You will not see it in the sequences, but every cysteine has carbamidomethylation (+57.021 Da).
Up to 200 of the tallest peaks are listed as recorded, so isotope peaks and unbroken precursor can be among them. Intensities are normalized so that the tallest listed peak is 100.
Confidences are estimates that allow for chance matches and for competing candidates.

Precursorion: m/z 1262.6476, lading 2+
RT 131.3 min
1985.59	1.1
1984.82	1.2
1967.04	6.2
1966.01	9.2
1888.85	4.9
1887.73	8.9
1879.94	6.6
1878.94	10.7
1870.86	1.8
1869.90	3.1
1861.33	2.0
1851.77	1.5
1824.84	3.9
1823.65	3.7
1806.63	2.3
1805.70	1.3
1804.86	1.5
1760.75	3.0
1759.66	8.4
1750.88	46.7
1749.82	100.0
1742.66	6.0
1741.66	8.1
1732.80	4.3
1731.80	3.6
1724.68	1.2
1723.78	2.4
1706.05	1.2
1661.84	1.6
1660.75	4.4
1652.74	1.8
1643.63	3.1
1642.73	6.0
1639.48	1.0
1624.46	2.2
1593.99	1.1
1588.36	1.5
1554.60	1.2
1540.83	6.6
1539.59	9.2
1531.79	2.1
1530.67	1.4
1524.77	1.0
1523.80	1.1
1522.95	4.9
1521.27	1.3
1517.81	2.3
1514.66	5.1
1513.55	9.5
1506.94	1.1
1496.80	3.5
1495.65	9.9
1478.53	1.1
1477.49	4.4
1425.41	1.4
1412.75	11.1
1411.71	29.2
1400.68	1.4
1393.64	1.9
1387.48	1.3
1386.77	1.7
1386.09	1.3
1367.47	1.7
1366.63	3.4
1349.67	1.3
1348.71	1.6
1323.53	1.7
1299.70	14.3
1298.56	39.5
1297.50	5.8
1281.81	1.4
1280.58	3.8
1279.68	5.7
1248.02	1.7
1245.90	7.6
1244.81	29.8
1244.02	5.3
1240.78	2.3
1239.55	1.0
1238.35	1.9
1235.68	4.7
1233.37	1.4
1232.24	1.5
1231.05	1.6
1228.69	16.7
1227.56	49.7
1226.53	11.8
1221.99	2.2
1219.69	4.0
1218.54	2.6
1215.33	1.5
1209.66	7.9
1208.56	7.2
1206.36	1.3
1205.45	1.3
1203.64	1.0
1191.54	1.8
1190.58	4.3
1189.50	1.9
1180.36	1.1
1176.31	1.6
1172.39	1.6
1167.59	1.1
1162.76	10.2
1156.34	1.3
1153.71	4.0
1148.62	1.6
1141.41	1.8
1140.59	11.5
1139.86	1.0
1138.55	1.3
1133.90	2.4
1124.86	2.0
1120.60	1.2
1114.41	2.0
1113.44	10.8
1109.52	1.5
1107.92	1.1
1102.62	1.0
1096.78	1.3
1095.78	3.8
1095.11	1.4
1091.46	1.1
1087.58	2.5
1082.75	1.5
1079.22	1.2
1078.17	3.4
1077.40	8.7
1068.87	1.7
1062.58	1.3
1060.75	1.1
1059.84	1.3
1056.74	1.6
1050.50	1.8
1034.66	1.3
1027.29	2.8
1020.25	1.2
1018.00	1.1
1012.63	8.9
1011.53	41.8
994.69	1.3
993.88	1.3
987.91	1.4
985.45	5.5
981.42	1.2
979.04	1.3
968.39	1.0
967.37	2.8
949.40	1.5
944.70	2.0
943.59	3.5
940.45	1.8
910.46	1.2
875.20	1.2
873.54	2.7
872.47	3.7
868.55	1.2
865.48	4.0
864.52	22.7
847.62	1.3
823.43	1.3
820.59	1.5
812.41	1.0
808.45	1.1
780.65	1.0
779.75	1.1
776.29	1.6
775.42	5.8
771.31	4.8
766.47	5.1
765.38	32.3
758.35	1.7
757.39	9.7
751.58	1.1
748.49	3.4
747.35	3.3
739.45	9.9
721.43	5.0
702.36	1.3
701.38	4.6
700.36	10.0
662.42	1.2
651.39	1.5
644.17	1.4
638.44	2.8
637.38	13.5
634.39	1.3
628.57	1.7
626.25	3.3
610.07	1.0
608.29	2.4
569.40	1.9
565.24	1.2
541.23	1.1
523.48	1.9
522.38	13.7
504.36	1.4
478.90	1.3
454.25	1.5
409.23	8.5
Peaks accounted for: 409.23: y3 +SFR, 522.38: y4 +L, 637.38: y5 +D, 765.38: y6 +Q, 864.52: y7 +V, 1011.53: y8 +F, 1140.59: y9 +E, 1227.56: y10 +S, 1298.56: y11 +A, 1411.71: y12 +L, 1539.59: y13 +Q, 1749.82: y15 +PL, 1878.94: y16 +E, 1966.01: y17 +S, 1077.40: y19²⁺ +TS, 1162.76: y21²⁺ +GL, 775.42: b8, 872.47: b9 +P, 985.45: b10 +L, 1113.44: b11 +Q, 1226.53: b12 +L, 1297.50: b13 +A, 1513.55: b15 +SE, 1660.75: b16 +F, 1759.66: b17 +V, 1887.73: b18 +Q, 1732.80: y15-NH3, 757.39: b8-H2O, 967.37: b10-H2O, 1208.56: b12-H2O, 1279.68: b13-H2O, 1366.63: b14-H2O, 1495.65: b15-H2O, 1642.73: b16-H2O, 1869.90: b18-H2O, 523.48: y4 13C, 638.44: y5 13C, 758.35: b8-H2O 13C, 766.47: y6 13C, 776.29: b8 13C, 865.48: y7 13C, 873.54: b9 13C, 968.39: b10-H2O 13C, 1012.63: y8 13C, 1114.41: b11 13C, 1141.41: y9 13C, 1228.69: y10 13C, 1299.70: y11 13C, 1367.47: b14-H2O 13C, 1412.75: y12 13C, 1514.66: b15 13C, 1643.63: b16-H2O 13C, 1661.84: b16 13C, 1750.88: y15 13C, 1760.75: b17 13C, 1870.86: b18-H2O 13C, 1879.94: y16 13C, 1888.85: b18 13C, 1967.04: y17 13C
Leading candidate: ISGLTSSEPLQLASEFVQDLSFR 0.99
PTMs: none; Calculated monoisotopic mass: 2523.2857 Da; Precursor mass error: -2.0 ppm; Share of listed intensity explained: 67%; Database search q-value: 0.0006; Protein's organism: Saccharomyces cerevisiae; Neutral mass: 2523.281 Da

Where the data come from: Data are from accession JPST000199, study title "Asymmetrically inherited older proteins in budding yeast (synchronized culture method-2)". Sample organism: Saccharomyces cerevisiae. The sample: run type: fraction series; material: mother cells; time: one synchronized cell cycle from virgin G1 cells; fraction: 3. Enzyme used for proteolysis: trypsin. Instrument of acquisition: LTQ Orbitrap. The fragment scans are low resolution (about ±0.5 m/z).